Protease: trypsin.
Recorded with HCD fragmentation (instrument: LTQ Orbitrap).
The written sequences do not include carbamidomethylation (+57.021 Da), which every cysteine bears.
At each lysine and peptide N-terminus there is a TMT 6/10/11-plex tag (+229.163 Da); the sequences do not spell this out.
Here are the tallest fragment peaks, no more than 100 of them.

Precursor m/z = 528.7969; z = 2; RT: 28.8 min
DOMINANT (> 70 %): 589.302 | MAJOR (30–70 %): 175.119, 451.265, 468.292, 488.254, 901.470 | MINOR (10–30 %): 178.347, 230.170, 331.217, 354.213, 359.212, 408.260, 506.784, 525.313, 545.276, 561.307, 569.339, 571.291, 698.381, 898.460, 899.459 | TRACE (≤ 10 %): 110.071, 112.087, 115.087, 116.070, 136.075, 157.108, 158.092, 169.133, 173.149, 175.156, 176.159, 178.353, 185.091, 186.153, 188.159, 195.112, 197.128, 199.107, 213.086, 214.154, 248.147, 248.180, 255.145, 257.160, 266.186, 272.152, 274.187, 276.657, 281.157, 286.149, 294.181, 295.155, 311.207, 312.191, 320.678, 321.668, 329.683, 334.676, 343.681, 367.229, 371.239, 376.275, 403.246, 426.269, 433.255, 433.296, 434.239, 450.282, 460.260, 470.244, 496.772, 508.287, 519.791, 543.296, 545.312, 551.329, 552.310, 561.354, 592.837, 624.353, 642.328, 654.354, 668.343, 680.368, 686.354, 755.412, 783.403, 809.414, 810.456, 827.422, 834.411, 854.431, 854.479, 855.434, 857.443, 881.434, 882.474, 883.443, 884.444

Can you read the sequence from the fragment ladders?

The precursor appears at m/z 528.7969 with charge 2+; its neutral mass is 1055.579 Da.

y ions: C-terminus first, starting mass water plus a proton (19.018):
y1 175.119: +156.101 = R
y2 274.187: +99.068 = V
y3 371.239: +97.052 = P
y4 468.292: +97.053 = P
y5 569.339: +101.047 = T
y6 698.381: +129.042 = E
From: last y ion; to: whole peptide (MH+); difference: 358.21 = E with the terminal +229.16

From a start of one proton (1.007), the b ions read from the N-terminal end:
b1 359.212: +358.205 = E with the terminal +229.16
b2 488.254: +129.042 = E
b3 589.302: +101.048 = T
b4 686.354: +97.052 = P
b5 783.403: +97.049 = P
b6 882.474: +99.071 = V
What remains between the final b ion and the whole peptide (MH+, less water)? 156.10 = R

The peptide assignment is EETPPVR, for which the calculated mass is 1055.581 Da.

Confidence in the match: 99%
Ion assignments: 112.087 imm R-NH3; 157.108 y1-H2O; 158.092 y1-NH3; 169.133 internal PV-CO; 175.119 y1; 195.112 internal PP; 197.128 internal PV; 199.107 internal TP; 230.170 intact tag; 257.160 y2-NH3; 274.187 y2; 276.657 y5-NH3++; 294.181 internal PPV; 331.217 a1; 354.213 y3-NH3; 359.212 b1; 371.239 y3; 450.282 y4-H2O; 451.265 y4-NH3; 460.260 a2; 468.292 y4; 470.244 b2-H2O; 488.254 b2; 519.791 p-H2O++; 551.329 y5-H2O; 552.310 y5-NH3; 561.307 a3; 569.339 y5; 571.291 b3-H2O; 589.302 b3; 668.343 b4-H2O; 680.368 y6-H2O; 686.354 b4; 698.381 y6; 755.412 a5; 783.403 b5; 854.479 a6; 882.474 b6